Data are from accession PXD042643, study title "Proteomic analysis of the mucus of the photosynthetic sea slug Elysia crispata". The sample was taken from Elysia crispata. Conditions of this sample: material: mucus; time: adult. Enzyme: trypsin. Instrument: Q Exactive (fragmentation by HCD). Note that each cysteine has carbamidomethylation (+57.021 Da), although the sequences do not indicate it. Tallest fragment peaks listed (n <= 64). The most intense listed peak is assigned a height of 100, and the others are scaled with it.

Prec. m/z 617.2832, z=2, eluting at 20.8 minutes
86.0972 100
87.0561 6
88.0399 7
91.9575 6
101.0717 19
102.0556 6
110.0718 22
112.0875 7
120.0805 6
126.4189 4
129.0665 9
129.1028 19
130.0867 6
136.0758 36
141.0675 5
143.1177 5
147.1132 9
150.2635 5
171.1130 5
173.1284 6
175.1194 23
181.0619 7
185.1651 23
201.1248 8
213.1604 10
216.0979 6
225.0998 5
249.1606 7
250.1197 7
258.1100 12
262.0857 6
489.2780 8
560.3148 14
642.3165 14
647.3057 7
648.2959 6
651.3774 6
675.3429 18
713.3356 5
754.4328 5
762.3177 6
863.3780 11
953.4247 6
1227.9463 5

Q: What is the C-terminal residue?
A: Residue: arginine (R).

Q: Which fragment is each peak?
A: 175.12 is y1 +R; 647.31 is y5; 863.38 is y7 +TD; 129.07 is b2 +AG; 258.11 is b3 +E; 101.07 is a2; 86.10 is L/I immonium; 88.04 is D immonium; 102.06 is E immonium; 112.09 is R-NH3 immonium

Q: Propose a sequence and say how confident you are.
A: AGELTDEEVDR (confident)

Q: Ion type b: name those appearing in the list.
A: b2 and b3.

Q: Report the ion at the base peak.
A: The peak at m/z 86.0972 is L/I immonium: the immonium ion of leucine or isoleucine.

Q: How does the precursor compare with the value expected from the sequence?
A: Since the calculated m/z is 617.2833, the error works out to -0.2 ppm.